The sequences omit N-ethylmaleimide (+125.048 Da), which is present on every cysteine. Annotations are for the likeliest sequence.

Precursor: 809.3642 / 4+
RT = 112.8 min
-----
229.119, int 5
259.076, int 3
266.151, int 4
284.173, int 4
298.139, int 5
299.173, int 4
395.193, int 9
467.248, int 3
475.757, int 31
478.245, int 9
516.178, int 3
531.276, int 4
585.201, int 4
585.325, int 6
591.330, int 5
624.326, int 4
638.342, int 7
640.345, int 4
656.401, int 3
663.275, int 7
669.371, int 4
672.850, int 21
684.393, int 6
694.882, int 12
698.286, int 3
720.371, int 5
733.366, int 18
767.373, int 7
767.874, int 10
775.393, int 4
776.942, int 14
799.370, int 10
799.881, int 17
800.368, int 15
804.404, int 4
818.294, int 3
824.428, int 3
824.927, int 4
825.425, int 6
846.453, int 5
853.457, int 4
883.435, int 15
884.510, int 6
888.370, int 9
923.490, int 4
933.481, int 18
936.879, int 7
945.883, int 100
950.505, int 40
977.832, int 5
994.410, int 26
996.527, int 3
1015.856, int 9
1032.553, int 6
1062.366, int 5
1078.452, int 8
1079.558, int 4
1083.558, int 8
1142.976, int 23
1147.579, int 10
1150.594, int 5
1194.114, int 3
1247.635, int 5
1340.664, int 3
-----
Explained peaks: 284.173 -> y2 +HK | 640.345 -> y5 +QEV | 853.457 -> y7 +NV | 950.505 -> y8 +P | 475.757 -> y8²⁺ | 1079.558 -> y9 +E | 1150.594 -> y10 +A | 1247.635 -> y11 +P | 624.326 -> y11²⁺ | 672.850 -> y12²⁺ +P | 818.294 -> b7 | 1062.366 -> b9 +ED | 888.370 -> b15²⁺ | 945.883 -> b16²⁺ +D | 994.410 -> b17²⁺ +P | 663.275 -> b17³⁺ | 1078.452 -> b19²⁺ +PA | 1142.976 -> b20²⁺ +E | 933.481 -> y8-NH3 | 467.248 -> y8-NH3²⁺ | 531.276 -> y9-H2O²⁺ | 936.879 -> b16-H2O²⁺ | 266.151 -> internal PPA | 298.139 -> internal PAE | 395.193 -> internal PPAE
Match: SRNDDDDEDLTRDLDDPPAEPNVQEVHK (0.90)
Chemical formula: C131H204N40O56
Bonds covered: 11 of 27
Species: Drosophila melanogaster
Order not shown by the fragments: S1-D7, E8-D9, L10-D15, N22-V23, Q24-V26, H27-K28
Likely co-fragmented peptide: VEIKDVSLPVSM(+15.99)QR [z=2] - 229.119 -> b2 | 585.325 -> b5 | 684.393 -> b6 | 733.366 -> y6 | 846.453 -> y7 | 884.510 -> b8 | 1032.553 -> y9 | 1147.579 -> y10

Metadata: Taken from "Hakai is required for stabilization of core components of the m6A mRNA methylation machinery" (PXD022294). This sample is of Drosophila melanogaster origin. Enzyme: trypsin. Acquisition: HCD on Q Exactive Plus.